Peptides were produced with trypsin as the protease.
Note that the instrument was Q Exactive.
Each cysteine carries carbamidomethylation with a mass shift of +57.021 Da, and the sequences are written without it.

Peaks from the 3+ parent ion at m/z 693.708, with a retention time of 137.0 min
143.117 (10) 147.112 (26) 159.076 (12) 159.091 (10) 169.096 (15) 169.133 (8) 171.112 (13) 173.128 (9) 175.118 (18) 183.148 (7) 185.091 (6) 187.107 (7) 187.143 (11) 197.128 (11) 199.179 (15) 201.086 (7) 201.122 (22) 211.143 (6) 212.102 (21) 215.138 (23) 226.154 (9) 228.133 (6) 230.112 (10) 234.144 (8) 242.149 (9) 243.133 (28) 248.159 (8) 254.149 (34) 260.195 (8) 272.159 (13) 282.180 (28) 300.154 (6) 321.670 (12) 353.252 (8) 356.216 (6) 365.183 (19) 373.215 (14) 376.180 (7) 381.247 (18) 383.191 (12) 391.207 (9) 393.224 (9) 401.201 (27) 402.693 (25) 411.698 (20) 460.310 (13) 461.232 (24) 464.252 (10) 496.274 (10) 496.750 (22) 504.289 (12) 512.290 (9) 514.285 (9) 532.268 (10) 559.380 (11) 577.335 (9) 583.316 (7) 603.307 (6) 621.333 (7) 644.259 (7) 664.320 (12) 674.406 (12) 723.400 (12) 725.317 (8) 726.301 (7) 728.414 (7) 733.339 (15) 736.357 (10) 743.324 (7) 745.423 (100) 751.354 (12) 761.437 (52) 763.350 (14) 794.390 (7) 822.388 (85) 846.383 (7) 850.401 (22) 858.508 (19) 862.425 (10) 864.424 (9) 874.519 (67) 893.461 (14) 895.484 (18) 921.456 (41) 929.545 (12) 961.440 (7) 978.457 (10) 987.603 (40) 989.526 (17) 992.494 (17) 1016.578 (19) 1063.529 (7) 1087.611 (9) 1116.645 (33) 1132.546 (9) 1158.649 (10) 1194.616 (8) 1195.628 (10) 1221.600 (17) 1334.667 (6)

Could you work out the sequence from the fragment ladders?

Precursor m/z 693.708 at 3+ works out to 2078.102 Da neutral mass.

Series: y; read from: C-terminus; start: water plus a proton (19.018):
y1 147.112: +128.094 = K
y2 234.144: +87.032 = S
y3 365.183: +131.039 = M
y4 464.252: +99.069 = V
y5 577.335: +113.083 = L/I
y7 745.423: +168.088 = a gap that could be A + P
y8 858.508: +113.085 = L/I
y9 929.545: +71.037 = A
y10 1016.578: +87.033 = S
y11 1087.611: +71.033 = A
y12 1158.649: +71.038 = A
What remains between the final y ion and the whole peptide (MH+)? 920.46 = residues left unassigned

Reading the b ions from the N-terminus, with a proton (1.007) as the start:
b? 391.207: +390.200 = residues left unassigned
b? 504.289: +113.082 = L/I
b? 664.320: +160.031 = C(+57.02)
b? 751.354: +87.034 = S
b? 822.388: +71.034 = A
b? 921.456: +99.068 = V
b? 992.494: +71.038 = A
b? 1063.529: +71.035 = A
b? 1221.600: +158.071 = a gap that could be A + S, or G + T

Reading, N- to C-terminus: <gap 390.200>LCSAVAASAL<gap 168.088>LVMSK (unresolved stretches are given as masses). Mass does not tell L from I, so L stands for either.

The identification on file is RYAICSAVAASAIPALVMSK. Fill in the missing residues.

Gap 390.200 -> RYA (390.202)
Gap 168.088 -> PA (168.090)
Total: 2078.102 Da calculated, 2078.102 Da from the precursor.

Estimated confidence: near certain, 99%
Assigned peaks: 147.112 -> y1, 212.102 -> int AAS-H2O, 230.112 -> int AAS, 234.144 -> y2, 242.149 -> int AVA, 254.149 -> int SAI-H2O, 272.159 -> int SAI, 282.180 -> int AIP, 365.183 -> y3, 373.215 -> y7^2+, 376.180 -> b6^2+, 381.247 -> int PALV, 391.207 -> b3, 402.693 -> b7-H2O^2+, 411.698 -> b7^2+, 461.232 -> b8^2+, 464.252 -> y4, 496.750 -> b9^2+, 504.289 -> b4, 512.290 -> int PALVM, 532.268 -> b10^2+, 577.335 -> y5, 664.320 -> b5, 733.339 -> b6-H2O, 745.423 -> y7, 751.354 -> b6, 794.390 -> a7, 822.388 -> b7, 858.508 -> y8, 893.461 -> a8, 921.456 -> b8, 929.545 -> y9, 992.494 -> b9, 1016.578 -> y10, 1063.529 -> b10, 1087.611 -> y11, 1132.546 -> b11-H2O, 1158.649 -> y12, 1221.600 -> b12
Probably co-isolated: MRQFEAVYGNQFTPCQLLLDHAK (4+), giving 583.316 -> y5, 763.350 -> b6, 862.425 -> b7, 1194.616 -> y10